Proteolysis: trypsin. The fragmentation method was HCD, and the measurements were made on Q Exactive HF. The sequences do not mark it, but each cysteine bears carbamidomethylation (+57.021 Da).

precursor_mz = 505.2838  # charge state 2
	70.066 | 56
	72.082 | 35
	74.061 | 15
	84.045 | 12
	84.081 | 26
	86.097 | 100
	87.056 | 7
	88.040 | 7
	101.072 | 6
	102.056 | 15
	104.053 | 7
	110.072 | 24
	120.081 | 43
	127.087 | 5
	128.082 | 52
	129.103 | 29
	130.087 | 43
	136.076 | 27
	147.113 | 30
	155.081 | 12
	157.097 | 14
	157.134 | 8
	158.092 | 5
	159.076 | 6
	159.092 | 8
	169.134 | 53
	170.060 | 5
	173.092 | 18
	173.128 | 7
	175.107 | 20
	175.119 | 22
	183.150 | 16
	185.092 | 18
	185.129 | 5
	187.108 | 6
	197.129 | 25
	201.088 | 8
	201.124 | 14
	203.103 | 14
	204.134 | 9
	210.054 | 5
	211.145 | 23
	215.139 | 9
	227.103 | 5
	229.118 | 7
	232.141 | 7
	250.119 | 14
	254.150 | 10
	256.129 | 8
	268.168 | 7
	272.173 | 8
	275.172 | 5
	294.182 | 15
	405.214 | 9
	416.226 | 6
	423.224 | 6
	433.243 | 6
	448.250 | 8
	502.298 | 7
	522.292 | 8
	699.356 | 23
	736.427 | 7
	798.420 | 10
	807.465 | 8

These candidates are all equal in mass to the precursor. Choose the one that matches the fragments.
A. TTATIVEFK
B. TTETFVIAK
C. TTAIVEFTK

Candidate A: TTATIVEFK.

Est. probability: 0.99
Assigned peaks:
mz,ion
86.097,imm L/I
130.087,y1-NH3+
120.081,imm F
72.082,imm V
147.113,y1+
129.103,y1-H2O+
84.081,imm K-NH3
175.107,a2+
185.092,b2-H2O+
102.056,imm E
294.182,y2+
74.061,a1+
203.103,b2+
84.045,imm E-H2O
405.214,y3-H2O+
522.292,y4+
807.465,y7+
256.129,b3-H2O+
736.427,y6+
423.224,y3+